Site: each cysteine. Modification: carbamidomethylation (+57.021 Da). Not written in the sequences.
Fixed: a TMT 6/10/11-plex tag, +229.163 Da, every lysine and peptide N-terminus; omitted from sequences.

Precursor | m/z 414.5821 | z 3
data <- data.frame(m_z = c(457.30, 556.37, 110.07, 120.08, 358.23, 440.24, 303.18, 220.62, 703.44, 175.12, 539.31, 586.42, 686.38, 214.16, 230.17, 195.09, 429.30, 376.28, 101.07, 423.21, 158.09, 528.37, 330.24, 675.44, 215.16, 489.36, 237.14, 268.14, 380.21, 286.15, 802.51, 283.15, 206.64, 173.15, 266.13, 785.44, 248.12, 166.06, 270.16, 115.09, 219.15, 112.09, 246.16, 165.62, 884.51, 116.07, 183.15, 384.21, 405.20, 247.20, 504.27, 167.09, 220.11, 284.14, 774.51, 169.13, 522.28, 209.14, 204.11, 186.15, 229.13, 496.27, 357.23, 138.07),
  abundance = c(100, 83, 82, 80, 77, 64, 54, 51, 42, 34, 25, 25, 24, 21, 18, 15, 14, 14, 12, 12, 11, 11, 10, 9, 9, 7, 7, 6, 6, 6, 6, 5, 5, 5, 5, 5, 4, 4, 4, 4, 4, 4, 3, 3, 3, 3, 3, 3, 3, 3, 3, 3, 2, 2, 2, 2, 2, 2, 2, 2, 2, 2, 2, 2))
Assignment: QVVFVHGAR, probability 99%
Modified residues: only the fixed ones; Elemental formula: C54[13C]4H93N16[15N]O13; Calculated monoisotopic mass: 1240.7243 Da; Share of listed intensity explained: 85%; Protein match: Flavohemoprotein (hmp, P39662); Species: Cupriavidus necator
Marked peaks: 101.07 [Imm-Q]; 110.07 [Imm-H]; 112.09 [Imm-R-NH3]; 120.08 [Imm-F]; 158.09 [y(1)-NH3]; 167.09 [internal-HG-CO]; 175.12 [y(1)]; 195.09 [internal-HG]; 209.14 [internal-VH-CO]; 220.62 [y(4)++]; 229.13 [y(2)-NH3]; 230.17 [intact tag]; 237.14 [internal-VH]; 246.16 [y(2)]; 266.13 [internal-HGA]; 270.16 [y(5)++]; 286.15 [y(3)-NH3]; 303.18 [y(3)]; 330.24 [a(1)]; 358.23 [b(1)]; 384.21 [internal-FVH]; 423.21 [y(4)-NH3]; 429.30 [a(2)]; 440.24 [y(4)]; 457.30 [b(2)]; 522.28 [y(5)-NH3]; 528.37 [a(3)]; 539.31 [y(5)]; 556.37 [b(3)]; 675.44 [a(4)]; 686.38 [y(6)]; 703.44 [b(4)]; 774.51 [a(5)]; 785.44 [y(7)]; 802.51 [b(5)]; 884.51 [y(8)]

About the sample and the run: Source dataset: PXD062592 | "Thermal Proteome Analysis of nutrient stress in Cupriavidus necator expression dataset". Source organism: Cupriavidus necator H16. Experimental condition: strain: H16; material: cells. Proteolysis: trypsin. The mass spectrometer was Q Exactive. The peak lists were processed by MaxQuant, which moves fragments of known charge to their 1+ m/z.